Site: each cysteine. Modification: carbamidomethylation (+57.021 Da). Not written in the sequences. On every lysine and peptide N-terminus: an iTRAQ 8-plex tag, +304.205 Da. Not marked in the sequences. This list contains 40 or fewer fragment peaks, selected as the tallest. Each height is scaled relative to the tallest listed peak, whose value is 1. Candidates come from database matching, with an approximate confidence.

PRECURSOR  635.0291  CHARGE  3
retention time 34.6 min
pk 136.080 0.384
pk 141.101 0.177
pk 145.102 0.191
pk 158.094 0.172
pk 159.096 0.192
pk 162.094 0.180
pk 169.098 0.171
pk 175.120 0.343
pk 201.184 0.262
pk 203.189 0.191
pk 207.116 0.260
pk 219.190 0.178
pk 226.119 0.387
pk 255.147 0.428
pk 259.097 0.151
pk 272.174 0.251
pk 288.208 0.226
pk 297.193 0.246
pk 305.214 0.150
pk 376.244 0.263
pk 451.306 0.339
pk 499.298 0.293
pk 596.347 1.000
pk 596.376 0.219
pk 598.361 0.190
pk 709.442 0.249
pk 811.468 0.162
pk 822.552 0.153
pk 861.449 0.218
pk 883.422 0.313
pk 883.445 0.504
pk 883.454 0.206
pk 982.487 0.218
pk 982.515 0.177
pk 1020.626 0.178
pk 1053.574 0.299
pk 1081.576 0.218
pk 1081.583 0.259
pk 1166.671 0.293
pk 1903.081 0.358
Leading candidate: ALEGADVVIIPAGVPR and a sodium ion in place of a proton (+21.982 Da), position not fixed by the fragments - strong, 90%
Precursor neutral mass: 1902.065 Da
Labelled peaks:
| m/z | ion |
|---|---|
| 596.347 | y6 |
| 883.445 | b6 |
| 255.147 | y2-17 |
| 226.119 | internal PAG |
| 175.120 | y1 |
| 499.298 | y5 |
| 376.244 | b1 |
| 1081.583 | b8 |
| 272.174 | y2 |
| 709.442 | y7 |
| 982.515 | b7 |
| 158.094 | y1-17 |
| 305.214 | cleaved tag |

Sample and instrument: Material from Arachis hypogaea was analysed. Conditions of this sample: run type: fraction series; material: shell; extract: high-pH reversed-phase peptide fraction; itraq channels: mixed treatment conditions. The sample was digested using trypsin. Data acquired on TripleTOF 5600.